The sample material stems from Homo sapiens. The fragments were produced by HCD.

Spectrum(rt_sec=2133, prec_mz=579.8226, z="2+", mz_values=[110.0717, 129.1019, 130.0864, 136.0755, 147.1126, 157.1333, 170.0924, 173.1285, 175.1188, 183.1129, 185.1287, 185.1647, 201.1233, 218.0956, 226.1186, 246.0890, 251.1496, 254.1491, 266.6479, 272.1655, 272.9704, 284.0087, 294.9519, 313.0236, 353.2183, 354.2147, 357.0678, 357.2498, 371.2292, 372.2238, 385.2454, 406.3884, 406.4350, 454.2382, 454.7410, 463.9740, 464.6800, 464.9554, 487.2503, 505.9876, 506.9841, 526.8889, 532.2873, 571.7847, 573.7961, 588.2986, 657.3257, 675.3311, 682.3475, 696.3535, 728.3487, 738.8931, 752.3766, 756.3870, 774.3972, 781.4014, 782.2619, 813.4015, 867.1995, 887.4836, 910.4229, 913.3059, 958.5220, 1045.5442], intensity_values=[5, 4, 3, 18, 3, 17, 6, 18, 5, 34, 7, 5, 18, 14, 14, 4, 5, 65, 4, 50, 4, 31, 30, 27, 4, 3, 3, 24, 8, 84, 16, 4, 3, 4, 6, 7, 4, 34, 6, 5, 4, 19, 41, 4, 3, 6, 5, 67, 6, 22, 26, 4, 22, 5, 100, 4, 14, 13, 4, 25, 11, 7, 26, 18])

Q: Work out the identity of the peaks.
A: 147.11 is y(1) +K | 372.22 is y(3) +PQ | 487.25 is y(4) +D | 588.30 is y(5) +T | 675.33 is y(6) +S | 774.40 is y(7) +V | 887.48 is y(8) +I | 958.52 is y(9) +A | 1045.54 is y(10) +S | 201.12 is b(2) +LS | 385.25 is b(4) +AI | 129.10 is y(1)-H2O | 130.09 is y(1)-NH3 | 354.21 is y(3)-H2O | 657.33 is y(6)-H2O | 756.39 is y(7)-H2O | 183.11 is b(2)-H2O | 254.15 is b(3)-H2O | 173.13 is a(2) | 357.25 is a(4) | 157.13 is int(AI-CO) | 185.13 is int(AI) | 226.12 is int(PQ) | 371.23 is int(SAIV)

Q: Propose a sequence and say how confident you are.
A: LSAIVSTDPQK (secure, 99%)

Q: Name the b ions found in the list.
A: b2 and b4.